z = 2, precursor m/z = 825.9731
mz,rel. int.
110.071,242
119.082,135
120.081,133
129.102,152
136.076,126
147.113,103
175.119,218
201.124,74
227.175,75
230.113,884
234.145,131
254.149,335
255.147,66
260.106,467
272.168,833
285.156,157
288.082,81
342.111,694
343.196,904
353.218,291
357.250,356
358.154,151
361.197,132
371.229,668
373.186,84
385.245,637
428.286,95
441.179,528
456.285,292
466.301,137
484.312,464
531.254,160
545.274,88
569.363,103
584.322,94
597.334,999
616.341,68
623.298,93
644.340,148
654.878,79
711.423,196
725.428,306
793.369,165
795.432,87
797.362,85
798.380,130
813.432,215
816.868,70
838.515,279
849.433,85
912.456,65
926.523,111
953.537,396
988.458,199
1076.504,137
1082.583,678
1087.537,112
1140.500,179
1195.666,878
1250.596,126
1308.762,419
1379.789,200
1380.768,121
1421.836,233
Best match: TQLILEDLKPVEPR
Est. probability: 99%
Mods: none
Elemental formula: C74H127N19O23
Theoretical neutral mass: 1649.9352 Da
Precursor error: -2.2 ppm
Intensity explained: 50%
Cleavages seen: 10 of 13
Order taken from the database: T1-Q2, P10-E12
Fragment annotation: 175.119 = y1; 272.168 = y2; 597.334 = y5; 725.428 = y6; 838.515 = y7; 953.537 = y8; 1082.583 = y9; 1195.666 = y10; 1308.762 = y11; 654.878 = y11 2+; 1421.836 = y12; 711.423 = y12 2+; 230.113 = b2; 343.196 = b3; 456.285 = b4; 569.363 = b5; 813.432 = b7; 926.523 = b8; 1379.789 = b12; 255.147 = y2-NH3; 795.432 = b7-H2O; 428.286 = a4; 227.175 = internal LI

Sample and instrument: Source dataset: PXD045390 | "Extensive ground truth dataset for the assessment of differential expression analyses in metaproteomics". enzyme=trypsin. Instrument used: Orbitrap Exploris 480. Fragmentation used: HCD.